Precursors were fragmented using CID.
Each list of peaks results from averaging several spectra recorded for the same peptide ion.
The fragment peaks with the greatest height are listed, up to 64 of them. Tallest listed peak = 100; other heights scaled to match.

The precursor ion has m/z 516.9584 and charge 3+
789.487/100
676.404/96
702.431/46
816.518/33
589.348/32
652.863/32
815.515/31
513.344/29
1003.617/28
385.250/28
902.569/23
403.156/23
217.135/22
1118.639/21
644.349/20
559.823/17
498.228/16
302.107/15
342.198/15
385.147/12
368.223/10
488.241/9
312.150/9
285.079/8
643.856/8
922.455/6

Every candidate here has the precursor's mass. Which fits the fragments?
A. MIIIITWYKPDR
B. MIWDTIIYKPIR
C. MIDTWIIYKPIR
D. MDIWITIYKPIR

The answer is MIWDTIIYKPIR, option B. b and y ions matched: 1 for A, 9 for B, 6 for C and 5 for D.

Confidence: confident
Peak annotations: 789.49 y6, 676.40 y5, 652.86 y10²⁺, 513.34 y4, 1003.62 y8, 385.25 y3, 902.57 y7, 403.16 internal WDT, 217.14 a2, 1118.64 y9, 644.35 y10-NH3²⁺, 559.82 y9²⁺, 302.11 internal WD, 385.15 internal WDT-H2O, 368.22 y3-NH3, 643.86 y10-H2O²⁺